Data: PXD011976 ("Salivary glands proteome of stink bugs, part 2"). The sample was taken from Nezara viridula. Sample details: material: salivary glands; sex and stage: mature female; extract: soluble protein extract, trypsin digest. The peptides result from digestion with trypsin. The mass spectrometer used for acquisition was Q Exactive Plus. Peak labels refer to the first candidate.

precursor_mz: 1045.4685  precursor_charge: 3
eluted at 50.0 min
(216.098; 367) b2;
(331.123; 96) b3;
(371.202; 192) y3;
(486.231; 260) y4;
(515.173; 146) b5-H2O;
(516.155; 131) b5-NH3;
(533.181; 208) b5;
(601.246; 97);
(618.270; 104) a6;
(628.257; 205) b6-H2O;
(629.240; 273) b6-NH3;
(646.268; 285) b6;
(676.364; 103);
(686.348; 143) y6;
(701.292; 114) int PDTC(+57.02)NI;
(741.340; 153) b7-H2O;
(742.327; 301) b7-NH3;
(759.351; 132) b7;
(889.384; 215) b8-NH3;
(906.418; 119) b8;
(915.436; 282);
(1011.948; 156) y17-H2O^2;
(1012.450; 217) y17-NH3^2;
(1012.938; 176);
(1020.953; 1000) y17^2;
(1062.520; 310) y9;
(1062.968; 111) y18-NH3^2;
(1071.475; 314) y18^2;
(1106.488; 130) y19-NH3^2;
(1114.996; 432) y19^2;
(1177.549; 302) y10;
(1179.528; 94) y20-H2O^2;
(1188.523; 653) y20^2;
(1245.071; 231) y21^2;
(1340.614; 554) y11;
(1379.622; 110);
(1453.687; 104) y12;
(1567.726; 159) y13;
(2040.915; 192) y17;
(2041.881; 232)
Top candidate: NTDSDLLFSTPDTC(+57.02)NIYDFTQTVDHSK 99%
Mods: carbamidomethylation on C14; Molecular formula: C134H200N34O51S; Calculated monoisotopic mass: 3133.3822 Da; Source protein: Xaa-Pro dipeptidase (NEZAVI_LOCUS4777, A0A9P0H3G8); Residues: 154-180; Species: Nezara viridula